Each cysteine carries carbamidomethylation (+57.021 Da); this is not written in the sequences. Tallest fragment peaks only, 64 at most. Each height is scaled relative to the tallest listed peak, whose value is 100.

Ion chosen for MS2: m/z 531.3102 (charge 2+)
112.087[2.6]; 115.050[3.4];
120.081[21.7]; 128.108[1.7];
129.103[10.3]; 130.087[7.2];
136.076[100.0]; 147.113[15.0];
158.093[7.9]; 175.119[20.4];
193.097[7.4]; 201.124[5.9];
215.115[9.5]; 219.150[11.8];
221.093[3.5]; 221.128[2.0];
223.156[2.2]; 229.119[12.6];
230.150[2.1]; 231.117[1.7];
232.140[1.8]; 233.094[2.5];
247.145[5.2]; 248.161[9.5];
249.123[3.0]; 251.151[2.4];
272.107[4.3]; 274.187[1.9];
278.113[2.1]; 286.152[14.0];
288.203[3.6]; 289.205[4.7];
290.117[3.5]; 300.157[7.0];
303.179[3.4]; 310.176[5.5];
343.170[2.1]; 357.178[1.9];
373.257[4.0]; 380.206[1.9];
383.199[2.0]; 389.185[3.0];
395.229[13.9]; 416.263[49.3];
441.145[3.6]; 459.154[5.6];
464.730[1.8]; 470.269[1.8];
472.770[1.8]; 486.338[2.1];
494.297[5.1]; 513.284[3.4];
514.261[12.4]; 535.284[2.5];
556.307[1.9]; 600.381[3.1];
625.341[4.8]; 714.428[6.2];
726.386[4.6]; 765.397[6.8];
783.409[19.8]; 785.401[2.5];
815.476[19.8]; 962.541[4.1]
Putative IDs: {"VFTNNIVVR": "almost certain"}
Chemical formula: C48H80N14O13
Explained intensity: 22%
Bond coverage: 8 of 8
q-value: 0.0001
Observed mass: 1060.606 Da
Stretches of unproven order: none
Fragment matches: {"120.081": "immonium F", "175.119": "y1", "815.476": "y7", "219.150": "a2", "158.093": "y1-NH3", "714.428": "y6", "247.145": "b2", "962.541": "y8", "373.257": "y3", "600.381": "y5", "112.087": "immonium R-NH3", "486.338": "y4", "274.187": "y2", "472.770": "y8-H2O(2+)"}

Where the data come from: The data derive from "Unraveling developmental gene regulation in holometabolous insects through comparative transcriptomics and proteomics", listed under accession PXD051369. Organism(s): Bombyx mori. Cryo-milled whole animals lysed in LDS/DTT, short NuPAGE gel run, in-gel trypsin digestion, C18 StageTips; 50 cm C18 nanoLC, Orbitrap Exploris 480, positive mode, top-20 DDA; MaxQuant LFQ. Conditions of this sample: material: whole animal; time: pupa, day 3 post-pupation; stage: pupa. Digestion was done with trypsin. Spectra were recorded on Orbitrap Exploris 480 using HCD fragmentation.